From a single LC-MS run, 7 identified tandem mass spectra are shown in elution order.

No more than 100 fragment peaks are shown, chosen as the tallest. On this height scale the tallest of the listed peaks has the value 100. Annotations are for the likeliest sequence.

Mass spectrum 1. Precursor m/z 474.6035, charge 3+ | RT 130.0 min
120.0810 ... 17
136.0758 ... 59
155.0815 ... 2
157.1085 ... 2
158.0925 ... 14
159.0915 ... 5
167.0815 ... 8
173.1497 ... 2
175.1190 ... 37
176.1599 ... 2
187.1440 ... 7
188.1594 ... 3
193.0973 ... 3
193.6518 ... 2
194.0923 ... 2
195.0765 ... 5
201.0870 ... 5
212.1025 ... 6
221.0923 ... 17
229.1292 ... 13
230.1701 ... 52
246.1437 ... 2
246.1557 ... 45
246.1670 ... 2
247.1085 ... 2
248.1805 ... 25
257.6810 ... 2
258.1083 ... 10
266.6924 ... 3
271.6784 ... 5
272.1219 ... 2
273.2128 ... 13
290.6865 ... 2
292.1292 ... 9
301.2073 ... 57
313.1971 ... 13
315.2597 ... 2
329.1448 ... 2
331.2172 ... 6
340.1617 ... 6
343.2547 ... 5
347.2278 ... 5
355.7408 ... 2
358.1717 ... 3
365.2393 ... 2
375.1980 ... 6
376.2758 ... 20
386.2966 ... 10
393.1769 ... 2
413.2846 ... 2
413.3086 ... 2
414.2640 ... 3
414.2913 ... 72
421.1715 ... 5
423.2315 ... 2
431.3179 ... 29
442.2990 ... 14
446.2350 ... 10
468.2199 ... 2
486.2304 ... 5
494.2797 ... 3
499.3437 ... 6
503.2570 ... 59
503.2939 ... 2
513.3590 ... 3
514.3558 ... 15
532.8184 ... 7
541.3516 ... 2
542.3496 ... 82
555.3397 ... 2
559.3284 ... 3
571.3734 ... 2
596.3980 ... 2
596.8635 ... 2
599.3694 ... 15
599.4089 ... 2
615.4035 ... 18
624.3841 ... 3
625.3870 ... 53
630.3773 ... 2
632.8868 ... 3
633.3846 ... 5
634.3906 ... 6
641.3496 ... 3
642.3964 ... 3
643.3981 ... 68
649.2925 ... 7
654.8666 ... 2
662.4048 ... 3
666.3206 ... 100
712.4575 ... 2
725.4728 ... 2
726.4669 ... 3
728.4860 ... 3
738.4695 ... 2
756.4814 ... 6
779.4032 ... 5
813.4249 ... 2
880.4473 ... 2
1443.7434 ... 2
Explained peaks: 175.1190 = y1+ | 246.1557 = y2+ | 375.1980 = y3+ | 446.2350 = y4+ | 503.2570 = y5+ | 666.3206 = y6+ | 779.4032 = y7+ | 880.4473 = y8+ | 301.2073 = b1+ | 414.2913 = b2+ | 542.3496 = b3+ | 643.3981 = b4+ | 756.4814 = b5+ | 157.1085 = y1-H2O+ | 158.0925 = y1-NH3+ | 229.1292 = y2-NH3+ | 358.1717 = y3-NH3+ | 486.2304 = y5-NH3+ | 649.2925 = y6-NH3+ | 625.3870 = b4-H2O+ | 738.4695 = b5-H2O+ | 273.2128 = a1+ | 386.2966 = a2+ | 514.3558 = a3+ | 615.4035 = a4+ | 728.4860 = a5+ | 193.0973 = int YG-CO | 201.0870 = int AE | 221.0923 = int YG | 258.1083 = int GAE | 272.1219 = int AEA | 292.1292 = int YGA | 329.1448 = int GAEA | 421.1715 = int YGAE | 136.0758 = imm Y | 230.1701 = intact tag
Rank 1: (tmt)-ALQTIYGAEAR
Probability: 0.99

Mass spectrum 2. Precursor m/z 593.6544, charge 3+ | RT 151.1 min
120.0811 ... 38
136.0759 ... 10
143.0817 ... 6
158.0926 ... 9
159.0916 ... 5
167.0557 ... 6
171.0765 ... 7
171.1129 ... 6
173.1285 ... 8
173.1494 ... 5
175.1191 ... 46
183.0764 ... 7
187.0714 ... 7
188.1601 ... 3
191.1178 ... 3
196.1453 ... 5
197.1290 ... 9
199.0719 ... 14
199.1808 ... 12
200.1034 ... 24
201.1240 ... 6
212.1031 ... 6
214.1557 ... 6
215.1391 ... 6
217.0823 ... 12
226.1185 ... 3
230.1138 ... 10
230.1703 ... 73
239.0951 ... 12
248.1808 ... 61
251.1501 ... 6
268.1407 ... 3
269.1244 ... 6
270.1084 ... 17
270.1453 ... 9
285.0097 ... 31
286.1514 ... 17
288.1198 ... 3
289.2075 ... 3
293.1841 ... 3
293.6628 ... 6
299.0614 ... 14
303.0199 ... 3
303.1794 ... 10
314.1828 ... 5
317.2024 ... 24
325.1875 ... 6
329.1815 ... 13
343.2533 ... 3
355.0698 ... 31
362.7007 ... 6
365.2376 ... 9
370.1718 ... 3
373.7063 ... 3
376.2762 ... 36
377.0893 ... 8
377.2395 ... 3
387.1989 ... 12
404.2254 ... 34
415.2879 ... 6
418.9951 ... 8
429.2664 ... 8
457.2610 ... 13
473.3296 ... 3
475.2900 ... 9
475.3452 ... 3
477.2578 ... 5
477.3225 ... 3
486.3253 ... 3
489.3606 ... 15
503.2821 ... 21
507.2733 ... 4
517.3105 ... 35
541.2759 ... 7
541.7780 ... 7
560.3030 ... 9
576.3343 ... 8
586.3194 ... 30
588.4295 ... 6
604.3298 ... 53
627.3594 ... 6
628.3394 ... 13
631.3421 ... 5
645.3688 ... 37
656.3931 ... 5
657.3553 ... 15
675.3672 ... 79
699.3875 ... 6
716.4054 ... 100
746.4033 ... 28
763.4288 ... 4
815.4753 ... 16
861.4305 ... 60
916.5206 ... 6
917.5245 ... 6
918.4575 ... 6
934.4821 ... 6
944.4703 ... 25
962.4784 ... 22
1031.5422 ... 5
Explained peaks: 175.1191 = y1+ | 303.1794 = y2+ | 404.2254 = y3+ | 517.3105 = y4+ | 645.3688 = y5+ | 716.4054 = y6+ | 815.4753 = y7+ | 916.5206 = y8+ | 1031.5422 = y9+ | 317.2024 = b1+ | 503.2821 = b2+ | 604.3298 = b3+ | 675.3672 = b4+ | 746.4033 = b5+ | 861.4305 = b6+ | 962.4784 = b7+ | 158.0926 = y1-NH3+ | 286.1514 = y2-NH3+ | 387.1989 = y3-NH3+ | 627.3594 = y5-H2O+ | 628.3394 = y5-NH3+ | 314.1828 = y5-H2O++ | 507.2733 = y9-H2O++ | 586.3194 = b3-H2O+ | 657.3553 = b4-H2O+ | 944.4703 = b7-H2O+ | 289.2075 = a1+ | 475.2900 = a2+ | 576.3343 = a3+ | 934.4821 = a7+ | 143.0817 = int AA | 171.1129 = int VA | 173.1285 = int TV-CO | 187.0714 = int AD | 197.1290 = int IT-H2O | 199.0719 = int DT-H2O | 200.1034 = int AQ | 201.1240 = int TV | 212.1031 = int TQ-H2O | 215.1391 = int IT | 217.0823 = int DT | 230.1138 = int TQ | 270.1084 = int ADT-H2O | 288.1198 = int ADT | 159.0916 = imm W | 230.1703 = intact tag | 917.5245 = y8+ M+1
Rank 1: (tmt)-SWTAADTVAQITQR picked at isotope +2
Probability: 0.99

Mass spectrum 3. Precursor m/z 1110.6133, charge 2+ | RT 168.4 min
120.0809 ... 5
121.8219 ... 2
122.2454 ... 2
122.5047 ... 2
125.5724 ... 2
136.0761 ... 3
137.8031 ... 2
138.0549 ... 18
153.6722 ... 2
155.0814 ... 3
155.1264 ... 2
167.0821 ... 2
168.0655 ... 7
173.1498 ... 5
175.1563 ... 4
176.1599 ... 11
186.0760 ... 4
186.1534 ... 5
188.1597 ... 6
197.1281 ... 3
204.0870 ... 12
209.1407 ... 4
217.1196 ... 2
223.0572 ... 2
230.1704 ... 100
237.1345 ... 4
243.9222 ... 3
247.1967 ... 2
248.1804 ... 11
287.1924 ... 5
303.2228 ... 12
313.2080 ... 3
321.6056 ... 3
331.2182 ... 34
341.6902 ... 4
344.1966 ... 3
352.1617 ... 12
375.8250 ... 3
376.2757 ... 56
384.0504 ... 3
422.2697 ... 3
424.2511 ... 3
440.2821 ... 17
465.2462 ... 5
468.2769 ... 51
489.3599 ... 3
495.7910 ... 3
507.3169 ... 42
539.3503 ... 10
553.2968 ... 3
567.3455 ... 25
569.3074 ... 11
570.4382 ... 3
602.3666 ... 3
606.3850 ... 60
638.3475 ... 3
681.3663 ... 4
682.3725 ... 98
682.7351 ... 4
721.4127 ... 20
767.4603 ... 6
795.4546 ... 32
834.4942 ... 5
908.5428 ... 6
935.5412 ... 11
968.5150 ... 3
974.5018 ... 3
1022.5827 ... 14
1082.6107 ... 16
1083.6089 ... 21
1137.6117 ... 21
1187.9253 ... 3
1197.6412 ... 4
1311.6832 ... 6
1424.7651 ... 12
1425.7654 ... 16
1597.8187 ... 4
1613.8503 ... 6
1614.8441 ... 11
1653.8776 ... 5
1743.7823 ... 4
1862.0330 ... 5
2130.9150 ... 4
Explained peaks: 376.2757 = y1+ | 507.3169 = y2+ | 606.3850 = y3+ | 721.4127 = y4+ | 834.4942 = y5+ | 935.5412 = y6+ | 1082.6107 = y7+ | 1197.6412 = y8+ | 1311.6832 = y9+ | 1424.7651 = y10+ | 331.2182 = b1+ | 468.2769 = b2+ | 567.3455 = b3+ | 682.3725 = b4+ | 795.4546 = b5+ | 908.5428 = b6+ | 1022.5827 = b7+ | 1137.6117 = b8+ | 569.3074 = b8++ | 1613.8503 = b12+ | 303.2228 = a1+ | 440.2821 = a2+ | 539.3503 = a3+ | 767.4603 = a5+ | 209.1407 = int HV-CO | 237.1345 = int HV | 352.1617 = int HVD | 465.2462 = int HVDI | 120.0809 = imm F | 230.1704 = intact tag | 1083.6089 = y7+ M+1 | 1425.7654 = y10+ M+1 | 1614.8441 = b12+ M+1
Rank 1: (tmt)-THVDILNDFTLDVMK(tmt) picked at isotope +1
Probability: 0.99

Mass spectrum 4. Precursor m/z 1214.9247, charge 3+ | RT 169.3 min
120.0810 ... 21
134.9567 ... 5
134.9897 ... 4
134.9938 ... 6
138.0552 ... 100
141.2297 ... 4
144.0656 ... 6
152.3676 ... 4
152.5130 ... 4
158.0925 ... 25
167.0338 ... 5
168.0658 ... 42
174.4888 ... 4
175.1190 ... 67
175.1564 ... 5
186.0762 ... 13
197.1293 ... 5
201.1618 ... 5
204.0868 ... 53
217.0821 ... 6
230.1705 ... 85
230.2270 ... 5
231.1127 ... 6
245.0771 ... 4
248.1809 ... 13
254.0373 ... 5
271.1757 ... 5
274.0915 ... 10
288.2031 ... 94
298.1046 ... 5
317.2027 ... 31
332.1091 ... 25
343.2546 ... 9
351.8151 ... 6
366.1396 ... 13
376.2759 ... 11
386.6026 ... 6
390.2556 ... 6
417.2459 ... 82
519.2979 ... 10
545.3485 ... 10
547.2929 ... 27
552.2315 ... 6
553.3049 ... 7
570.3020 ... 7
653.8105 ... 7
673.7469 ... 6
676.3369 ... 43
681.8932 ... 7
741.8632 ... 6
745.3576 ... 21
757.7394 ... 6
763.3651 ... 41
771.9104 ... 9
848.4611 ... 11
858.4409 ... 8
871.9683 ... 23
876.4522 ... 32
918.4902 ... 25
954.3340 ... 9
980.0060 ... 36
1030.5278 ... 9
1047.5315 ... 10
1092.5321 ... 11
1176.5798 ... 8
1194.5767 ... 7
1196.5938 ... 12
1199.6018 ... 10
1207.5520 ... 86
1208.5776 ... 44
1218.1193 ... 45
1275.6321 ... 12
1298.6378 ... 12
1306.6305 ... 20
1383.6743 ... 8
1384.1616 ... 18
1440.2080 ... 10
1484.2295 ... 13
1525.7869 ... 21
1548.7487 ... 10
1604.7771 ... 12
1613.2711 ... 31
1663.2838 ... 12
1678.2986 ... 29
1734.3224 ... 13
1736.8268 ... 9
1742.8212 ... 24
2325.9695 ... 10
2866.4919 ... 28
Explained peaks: 175.1190 = y1+ | 288.2031 = y2+ | 417.2459 = y3+ | 918.4902 = y8+ | 1047.5315 = y9+ | 1176.5798 = y10+ | 771.9104 = y13++ | 871.9683 = y15++ | 980.0060 = y17++ | 1218.1193 = y21++ | 1275.6321 = y22++ | 1383.6743 = y24++ | 1440.2080 = y25++ | 1663.2838 = y29++ | 317.2027 = b1+ | 547.2929 = b3+ | 676.3369 = b4+ | 763.3651 = b5+ | 876.4522 = b6+ | 1092.5321 = b8+ | 1207.5520 = b9+ | 1306.6305 = b10+ | 1613.2711 = b27++ | 1734.3224 = b29++ | 158.0925 = y1-NH3+ | 271.1757 = y2-NH3+ | 1525.7869 = y13-NH3+ | 745.3576 = b5-H2O+ | 858.4409 = b6-H2O+ | 390.2556 = a2+ | 519.2979 = a3+ | 848.4611 = a6+ | 217.0821 = int ES | 245.0771 = int ED | 332.1091 = int SED | 120.0810 = imm F | 230.1705 = intact tag
Rank 1: (tmt)-STEESLSEDVFTESELSPIREELVSSDELR picked at isotope +1
Probability: 0.99

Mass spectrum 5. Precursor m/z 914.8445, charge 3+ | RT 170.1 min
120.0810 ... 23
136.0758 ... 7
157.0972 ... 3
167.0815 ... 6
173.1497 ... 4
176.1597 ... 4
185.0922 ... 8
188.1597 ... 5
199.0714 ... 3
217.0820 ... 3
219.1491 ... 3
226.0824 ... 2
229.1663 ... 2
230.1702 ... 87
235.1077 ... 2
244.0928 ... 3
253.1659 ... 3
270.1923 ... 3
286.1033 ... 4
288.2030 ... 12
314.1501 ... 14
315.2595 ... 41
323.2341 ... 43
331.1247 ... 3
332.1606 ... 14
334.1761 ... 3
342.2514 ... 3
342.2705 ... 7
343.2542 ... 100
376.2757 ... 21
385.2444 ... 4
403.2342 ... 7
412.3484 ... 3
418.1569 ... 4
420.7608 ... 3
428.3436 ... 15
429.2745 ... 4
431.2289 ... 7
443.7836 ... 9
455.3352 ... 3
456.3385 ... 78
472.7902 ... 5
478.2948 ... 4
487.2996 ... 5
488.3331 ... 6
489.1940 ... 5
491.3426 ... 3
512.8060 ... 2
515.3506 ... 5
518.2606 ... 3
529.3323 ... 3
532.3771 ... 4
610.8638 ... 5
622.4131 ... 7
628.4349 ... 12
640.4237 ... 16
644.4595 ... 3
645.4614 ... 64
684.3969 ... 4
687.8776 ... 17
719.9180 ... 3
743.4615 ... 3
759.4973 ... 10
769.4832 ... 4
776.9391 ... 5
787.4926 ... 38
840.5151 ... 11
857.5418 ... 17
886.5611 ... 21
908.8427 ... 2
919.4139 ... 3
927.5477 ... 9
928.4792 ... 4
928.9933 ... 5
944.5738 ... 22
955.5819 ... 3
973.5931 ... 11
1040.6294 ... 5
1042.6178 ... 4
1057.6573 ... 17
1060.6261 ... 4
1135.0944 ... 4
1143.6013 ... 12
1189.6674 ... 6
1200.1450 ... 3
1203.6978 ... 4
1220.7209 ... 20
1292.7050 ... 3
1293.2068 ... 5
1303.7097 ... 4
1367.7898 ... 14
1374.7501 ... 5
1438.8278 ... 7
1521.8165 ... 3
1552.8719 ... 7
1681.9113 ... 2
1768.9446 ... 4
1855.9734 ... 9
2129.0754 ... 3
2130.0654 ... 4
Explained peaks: 376.2757 = y1+ | 532.3771 = y2+ | 645.4614 = y3+ | 323.2341 = y3++ | 857.5418 = y5+ | 429.2745 = y5++ | 944.5738 = y6+ | 472.7902 = y6++ | 1057.6573 = y7+ | 529.3323 = y7++ | 1220.7209 = y8+ | 610.8638 = y8++ | 1367.7898 = y9+ | 684.3969 = y9++ | 1438.8278 = y10+ | 719.9180 = y10++ | 1552.8719 = y11+ | 776.9391 = y11++ | 1681.9113 = y12+ | 1768.9446 = y13+ | 1855.9734 = y14+ | 1143.6013 = y18++ | 1200.1450 = y19++ | 343.2542 = b1+ | 456.3385 = b2+ | 640.4237 = b4+ | 787.4926 = b5+ | 886.5611 = b6+ | 973.5931 = b7+ | 1060.6261 = b8+ | 1189.6674 = b9+ | 1303.7097 = b10+ | 1374.7501 = b11+ | 1521.8165 = b12+ | 515.3506 = y2-NH3+ | 628.4349 = y3-NH3+ | 743.4615 = y4-NH3+ | 840.5151 = y5-NH3+ | 420.7608 = y5-NH3++ | 927.5477 = y6-NH3+ | 1040.6294 = y7-NH3+ | 1203.6978 = y8-NH3+ | 1135.0944 = y18-NH3++ | 622.4131 = b4-H2O+ | 769.4832 = b5-H2O+ | 955.5819 = b7-H2O+ | 1042.6178 = b8-H2O+ | 315.2595 = a1+ | 428.3436 = a2+ | 759.4973 = a5+ | 908.8427 = parent-NH3+++ | 157.0972 = int PS-CO | 167.0815 = int PS-H2O | 185.0922 = int PS | 199.0714 = int SE-H2O | 217.0820 = int SE | 226.0824 = int EN-H2O | 235.1077 = int SF | 244.0928 = int EN | 270.1923 = int IR | 314.1501 = int PSF-H2O | 331.1247 = int SEN | 332.1606 = int PSF | 334.1761 = int SFV | 418.1569 = int SSEN | 431.2289 = int PSFV | 518.2606 = int PSFVS | 120.0810 = imm F | 136.0758 = imm Y | 230.1702 = intact tag
Rank 1: (tmt)-LLPSFVSSENAFYLSPDIRK(tmt) picked at isotope +1
Probability: 0.99

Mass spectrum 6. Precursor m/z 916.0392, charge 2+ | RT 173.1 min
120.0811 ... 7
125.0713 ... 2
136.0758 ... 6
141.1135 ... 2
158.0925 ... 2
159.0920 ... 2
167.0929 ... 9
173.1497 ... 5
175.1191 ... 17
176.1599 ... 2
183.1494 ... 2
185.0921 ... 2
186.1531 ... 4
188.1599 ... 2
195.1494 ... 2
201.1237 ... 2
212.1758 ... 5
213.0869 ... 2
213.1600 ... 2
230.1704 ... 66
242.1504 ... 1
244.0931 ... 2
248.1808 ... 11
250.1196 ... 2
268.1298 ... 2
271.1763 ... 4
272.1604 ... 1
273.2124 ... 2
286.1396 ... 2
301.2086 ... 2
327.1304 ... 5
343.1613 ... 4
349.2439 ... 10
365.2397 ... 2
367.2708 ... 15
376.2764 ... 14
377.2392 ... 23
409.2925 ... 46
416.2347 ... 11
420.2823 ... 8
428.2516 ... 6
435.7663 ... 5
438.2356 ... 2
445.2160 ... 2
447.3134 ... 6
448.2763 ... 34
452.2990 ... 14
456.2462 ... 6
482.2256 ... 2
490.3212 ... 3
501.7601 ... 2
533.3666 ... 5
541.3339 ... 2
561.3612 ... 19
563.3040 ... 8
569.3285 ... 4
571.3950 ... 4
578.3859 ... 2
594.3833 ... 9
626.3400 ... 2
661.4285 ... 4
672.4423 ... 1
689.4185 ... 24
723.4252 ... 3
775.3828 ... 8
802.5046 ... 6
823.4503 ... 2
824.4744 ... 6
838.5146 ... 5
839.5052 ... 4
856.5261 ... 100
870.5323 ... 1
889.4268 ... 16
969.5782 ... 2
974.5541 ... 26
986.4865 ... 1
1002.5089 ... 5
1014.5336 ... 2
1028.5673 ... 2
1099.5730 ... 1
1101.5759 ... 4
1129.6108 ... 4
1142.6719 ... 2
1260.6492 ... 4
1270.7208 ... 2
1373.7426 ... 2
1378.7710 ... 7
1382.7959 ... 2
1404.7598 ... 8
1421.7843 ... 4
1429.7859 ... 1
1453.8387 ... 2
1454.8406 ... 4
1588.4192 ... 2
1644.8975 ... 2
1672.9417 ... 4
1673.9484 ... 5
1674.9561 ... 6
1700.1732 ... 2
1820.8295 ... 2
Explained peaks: 175.1191 = y1+ | 571.3950 = y5+ | 672.4423 = y6+ | 856.5261 = y8+ | 1028.5673 = y10+ | 1382.7959 = y13+ | 1453.8387 = y14+ | 377.2392 = b1+ | 448.2763 = b2+ | 561.3612 = b3+ | 689.4185 = b4+ | 802.5046 = b5+ | 974.5541 = b7+ | 1429.7859 = b12+ | 158.0925 = y1-NH3+ | 271.1763 = y2-NH3+ | 838.5146 = y8-H2O+ | 839.5052 = y8-NH3+ | 349.2439 = a1+ | 420.2823 = a2+ | 533.3666 = a3+ | 661.4285 = a4+ | 185.0921 = int PS | 213.0869 = int DP | 242.1504 = int LQ | 272.1604 = int TGL | 286.1396 = int LGD | 343.1613 = int PSTG | 456.2462 = int PSTGL | 569.3285 = int PSTGLL | 120.0811 = imm F | 230.1704 = intact tag | 1454.8406 = y14+ M+1
Rank 1: (tmt)-FALQLGDPSTGLLIR picked at isotope +1
Probability: 0.99

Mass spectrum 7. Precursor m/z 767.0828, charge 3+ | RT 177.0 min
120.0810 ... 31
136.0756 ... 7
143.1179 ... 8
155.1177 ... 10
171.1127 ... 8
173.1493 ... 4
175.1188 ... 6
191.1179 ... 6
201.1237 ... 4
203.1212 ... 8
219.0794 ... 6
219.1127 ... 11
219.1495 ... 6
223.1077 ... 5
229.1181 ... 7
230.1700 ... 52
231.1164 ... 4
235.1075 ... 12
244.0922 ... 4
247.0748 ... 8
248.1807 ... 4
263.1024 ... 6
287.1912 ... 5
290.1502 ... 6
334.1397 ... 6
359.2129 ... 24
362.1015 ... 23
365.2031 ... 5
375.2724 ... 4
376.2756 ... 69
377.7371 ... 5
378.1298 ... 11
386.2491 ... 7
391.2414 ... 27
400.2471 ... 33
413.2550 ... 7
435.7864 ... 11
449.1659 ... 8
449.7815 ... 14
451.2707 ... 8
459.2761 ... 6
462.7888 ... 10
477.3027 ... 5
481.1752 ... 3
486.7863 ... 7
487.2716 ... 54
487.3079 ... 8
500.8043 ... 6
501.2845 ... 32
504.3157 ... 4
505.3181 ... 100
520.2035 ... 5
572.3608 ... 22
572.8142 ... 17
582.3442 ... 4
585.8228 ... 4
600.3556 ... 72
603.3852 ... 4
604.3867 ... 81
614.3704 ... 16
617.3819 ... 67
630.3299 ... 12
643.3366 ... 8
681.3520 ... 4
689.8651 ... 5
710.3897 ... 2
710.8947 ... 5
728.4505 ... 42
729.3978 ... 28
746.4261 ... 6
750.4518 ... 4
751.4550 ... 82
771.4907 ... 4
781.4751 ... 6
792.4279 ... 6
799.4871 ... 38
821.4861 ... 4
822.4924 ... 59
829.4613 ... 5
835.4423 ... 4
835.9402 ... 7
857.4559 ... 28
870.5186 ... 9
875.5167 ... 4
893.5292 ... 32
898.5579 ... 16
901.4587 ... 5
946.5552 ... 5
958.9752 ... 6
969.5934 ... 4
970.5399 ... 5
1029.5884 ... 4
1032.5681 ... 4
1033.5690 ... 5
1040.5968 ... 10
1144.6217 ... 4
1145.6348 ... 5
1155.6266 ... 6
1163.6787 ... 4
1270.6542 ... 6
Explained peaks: 376.2756 = y1+ | 505.3181 = y2+ | 604.3867 = y3+ | 751.4550 = y4+ | 822.4924 = y5+ | 893.5292 = y6+ | 1040.5968 = y7+ | 1155.6266 = y8+ | 1270.6542 = y9+ | 728.4505 = b4+ | 799.4871 = b5+ | 400.2471 = b5++ | 898.5579 = b6+ | 449.7815 = b6++ | 1029.5884 = b7+ | 1144.6217 = b8+ | 572.8142 = b8++ | 630.3299 = b9++ | 487.3079 = y2-H2O+ | 875.5167 = y6-H2O+ | 781.4751 = b5-H2O+ | 391.2414 = b5-H2O++ | 771.4907 = a5+ | 143.1179 = int AV-CO | 171.1127 = int AV | 191.1179 = int FA-CO | 201.1237 = int VE-CO | 203.1212 = int VM-CO | 219.0794 = int MD-CO | 219.1127 = int FA | 229.1181 = int VE | 231.1164 = int VM | 235.1075 = int DF-CO | 247.0748 = int MD | 263.1024 = int DF | 290.1502 = int FAA | 334.1397 = int DFA | 362.1015 = int MDD | 378.1298 = int DDF | 449.1659 = int DDFA | 120.0810 = imm F | 230.1700 = intact tag | 1145.6348 = b8+ M+1
Rank 1: EQLK(tmt)AVMDDFAAFVEK(tmt)
Probability: 0.99

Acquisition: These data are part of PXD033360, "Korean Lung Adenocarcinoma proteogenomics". The sample under study is from Homo sapiens. Sample conditions: material: lung tissue; clinical group: never-smoker lung adenocarcinoma without EGFR or ALK alteration; extract: tryptic peptides, high-pH reversed-phase fraction, global proteome; fraction: 24. The sample was digested using trypsin. Spectra were acquired by HCD fragmentation; the instrument was Q Exactive.